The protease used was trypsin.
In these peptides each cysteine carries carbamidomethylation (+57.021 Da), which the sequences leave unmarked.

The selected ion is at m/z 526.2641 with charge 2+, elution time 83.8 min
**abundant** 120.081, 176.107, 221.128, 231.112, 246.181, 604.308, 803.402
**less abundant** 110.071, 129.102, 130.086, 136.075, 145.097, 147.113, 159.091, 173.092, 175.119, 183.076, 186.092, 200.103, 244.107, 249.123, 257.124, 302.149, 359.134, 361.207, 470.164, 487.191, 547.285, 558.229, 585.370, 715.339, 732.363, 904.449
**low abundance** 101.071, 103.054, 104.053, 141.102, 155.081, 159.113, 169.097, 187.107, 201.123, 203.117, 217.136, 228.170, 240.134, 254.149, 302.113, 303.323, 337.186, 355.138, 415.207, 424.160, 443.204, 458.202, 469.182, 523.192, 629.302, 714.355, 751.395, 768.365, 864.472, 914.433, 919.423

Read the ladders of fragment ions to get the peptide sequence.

Neutral mass 1050.514 Da (precursor m/z 526.2641, 2+).

y ladder from the C-terminus, baseline water + proton = 19.018:
y1 147.113: +128.095 = K
y2 246.181: +99.068 = V
y3 361.207: +115.026 = D
y4 547.285: +186.078 = W
y5 604.308: +57.023 = G
y6 732.363: +128.055 = Q
y7 803.402: +71.039 = A
y8 904.449: +101.047 = T
The gap from the last y ion to the whole peptide (MH+) is 147.07, which corresponds to F

The sequence assigned to this spectrum is FTAQGWDVK, and its computed mass is 1050.513 Da.

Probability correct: 0.99
Assignments:
ion	m/z
Q immonium	101.071
F immonium	120.081
y1-H2O	129.102
y1-NH3	130.086
TA-CO internal	145.097
y1	147.113
TA-H2O internal	155.081
W immonium	159.091
TA internal	173.092
AQ internal	200.103
a2	221.128
y2-H2O	228.170
b2-H2O	231.112
GW internal	244.107
y2	246.181
b2	249.123
AQG internal	257.124
WD internal	302.113
b3-H2O	302.149
GWD internal	359.134
y3	361.207
AQGW internal	443.204
GWDV internal	458.202
QGWD internal	487.191
y4	547.285
y5	604.308
y6-H2O	714.355
y6-NH3	715.339
y6	732.363
y7	803.402
y8	904.449